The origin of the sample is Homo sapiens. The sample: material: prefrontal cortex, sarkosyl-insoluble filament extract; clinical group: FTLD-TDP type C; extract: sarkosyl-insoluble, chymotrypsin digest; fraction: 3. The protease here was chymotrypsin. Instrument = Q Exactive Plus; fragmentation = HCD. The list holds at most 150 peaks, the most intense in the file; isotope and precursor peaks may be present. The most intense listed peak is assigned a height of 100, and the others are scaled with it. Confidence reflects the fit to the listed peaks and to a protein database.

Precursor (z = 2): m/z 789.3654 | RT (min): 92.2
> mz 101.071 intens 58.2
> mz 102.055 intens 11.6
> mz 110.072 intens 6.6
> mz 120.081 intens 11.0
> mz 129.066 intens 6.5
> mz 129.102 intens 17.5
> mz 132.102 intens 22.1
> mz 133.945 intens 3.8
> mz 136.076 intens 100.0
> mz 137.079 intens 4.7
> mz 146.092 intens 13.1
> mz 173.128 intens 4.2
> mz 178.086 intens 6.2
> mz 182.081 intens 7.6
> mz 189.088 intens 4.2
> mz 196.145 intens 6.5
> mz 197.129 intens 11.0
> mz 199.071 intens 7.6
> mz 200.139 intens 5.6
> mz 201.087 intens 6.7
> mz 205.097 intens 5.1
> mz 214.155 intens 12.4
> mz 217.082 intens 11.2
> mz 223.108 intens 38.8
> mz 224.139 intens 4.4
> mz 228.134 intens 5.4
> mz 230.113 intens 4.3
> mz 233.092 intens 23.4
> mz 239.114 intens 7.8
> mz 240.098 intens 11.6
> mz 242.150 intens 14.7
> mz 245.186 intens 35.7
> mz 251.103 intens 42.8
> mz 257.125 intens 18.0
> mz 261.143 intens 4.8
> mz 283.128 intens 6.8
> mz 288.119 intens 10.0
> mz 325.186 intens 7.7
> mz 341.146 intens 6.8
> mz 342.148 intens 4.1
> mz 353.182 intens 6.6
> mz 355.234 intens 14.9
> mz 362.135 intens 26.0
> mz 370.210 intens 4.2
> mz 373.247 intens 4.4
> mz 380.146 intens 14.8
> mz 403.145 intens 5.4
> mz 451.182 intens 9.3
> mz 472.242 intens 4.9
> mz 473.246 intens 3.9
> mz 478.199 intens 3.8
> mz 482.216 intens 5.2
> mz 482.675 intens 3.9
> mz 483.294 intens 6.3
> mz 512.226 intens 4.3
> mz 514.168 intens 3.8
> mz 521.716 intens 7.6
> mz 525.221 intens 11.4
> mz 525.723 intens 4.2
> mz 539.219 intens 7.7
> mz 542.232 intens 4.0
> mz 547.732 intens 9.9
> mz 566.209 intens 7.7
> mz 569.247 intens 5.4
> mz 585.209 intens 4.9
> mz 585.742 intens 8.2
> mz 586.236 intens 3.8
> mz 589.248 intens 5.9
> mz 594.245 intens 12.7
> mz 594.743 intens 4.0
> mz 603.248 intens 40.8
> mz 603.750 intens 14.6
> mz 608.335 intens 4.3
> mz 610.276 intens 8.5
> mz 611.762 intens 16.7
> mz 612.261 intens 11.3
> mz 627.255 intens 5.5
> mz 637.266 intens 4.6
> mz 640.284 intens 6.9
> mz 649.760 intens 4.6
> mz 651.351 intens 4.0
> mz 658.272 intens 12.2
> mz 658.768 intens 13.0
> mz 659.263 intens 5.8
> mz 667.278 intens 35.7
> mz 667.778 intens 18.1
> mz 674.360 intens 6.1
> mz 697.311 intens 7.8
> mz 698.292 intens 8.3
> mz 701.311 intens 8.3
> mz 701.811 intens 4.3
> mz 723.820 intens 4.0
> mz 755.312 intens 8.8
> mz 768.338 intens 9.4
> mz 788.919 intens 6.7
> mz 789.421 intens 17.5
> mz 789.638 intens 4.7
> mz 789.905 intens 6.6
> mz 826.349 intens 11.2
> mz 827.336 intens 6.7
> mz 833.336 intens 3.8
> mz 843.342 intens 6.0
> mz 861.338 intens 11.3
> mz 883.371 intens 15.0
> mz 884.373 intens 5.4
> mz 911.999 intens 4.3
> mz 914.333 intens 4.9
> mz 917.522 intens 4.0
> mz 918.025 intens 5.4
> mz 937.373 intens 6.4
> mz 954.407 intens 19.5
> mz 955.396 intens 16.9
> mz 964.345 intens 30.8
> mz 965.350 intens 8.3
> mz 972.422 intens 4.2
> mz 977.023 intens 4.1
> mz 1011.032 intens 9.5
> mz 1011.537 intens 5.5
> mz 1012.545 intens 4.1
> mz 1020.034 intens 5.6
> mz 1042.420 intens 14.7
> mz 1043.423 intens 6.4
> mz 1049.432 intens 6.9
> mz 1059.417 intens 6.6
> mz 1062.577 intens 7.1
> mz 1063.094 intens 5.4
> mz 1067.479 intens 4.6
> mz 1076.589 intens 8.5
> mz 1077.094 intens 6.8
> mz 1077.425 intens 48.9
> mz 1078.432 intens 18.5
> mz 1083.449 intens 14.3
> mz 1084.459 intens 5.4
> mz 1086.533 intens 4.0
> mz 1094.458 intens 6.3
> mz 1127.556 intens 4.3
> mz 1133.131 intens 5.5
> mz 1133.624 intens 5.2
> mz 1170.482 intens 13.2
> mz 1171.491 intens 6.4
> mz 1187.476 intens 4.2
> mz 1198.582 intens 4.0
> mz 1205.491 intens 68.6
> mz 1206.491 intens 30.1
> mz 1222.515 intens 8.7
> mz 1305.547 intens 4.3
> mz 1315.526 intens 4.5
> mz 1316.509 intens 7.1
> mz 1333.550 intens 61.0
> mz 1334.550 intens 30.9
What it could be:
  YSEADASHCIQQIL - very high, 99%
Chemical formula: C67H104N18O24S; Theoretical neutral mass: 1576.7192 Da; Precursor mass error: -1.8 ppm; Matched intensity: 60%; Precursor neutral mass: 1576.716 Da; Residues the ladder does not order: Y1-S2, A6-H8
Ion assignments: 132.10 is y1 | 245.19 is y2 | 373.25 is y3 | 1127.56 is y10 | 1198.58 is y11 | 251.10 is b2 | 380.15 is b3 | 451.18 is b4 | 566.21 is b5 | 861.34 is b8 | 964.35 is b9 | 482.68 is b9²⁺ | 1077.43 is b10 | 539.22 is b10²⁺ | 1205.49 is b11 | 603.25 is b11²⁺ | 1333.55 is b12 | 667.28 is b12²⁺ | 723.82 is b13²⁺ | 355.23 is y3-H2O | 483.29 is y4-H2O | 233.09 is b2-H2O | 362.14 is b3-H2O | 1059.42 is b10-H2O | 1187.48 is b11-H2O | 594.25 is b11-H2O²⁺ | 658.27 is b12-H2O²⁺ | 658.77 is b12-NH3²⁺ | 223.11 is a2 | 1049.43 is a10 | 1305.55 is a12 | 189.09 is internal-SE-CO | 199.07 is internal-SE-H2O | 201.09 is internal-EA | 214.16 is internal-IQ-CO | 217.08 is internal-SE | 242.15 is internal-IQ | 257.13 is internal-QQ | 288.12 is internal-SEA | 370.21 is internal-IQQ | 403.15 is internal-SEAD | 482.22 is internal-HCIQ | 101.07 is immonium Q | 102.06 is immonium E | 110.07 is immonium H | 136.08 is immonium Y | 137.08 is immonium Y+i | 594.74 is b11-H2O²⁺+i | 603.75 is b11²⁺+i | 659.26 is b12-NH3²⁺+i | 667.78 is b12²⁺+i | 965.35 is b9+i | 1078.43 is b10+i | 1206.49 is b11+i | 1334.55 is b12+i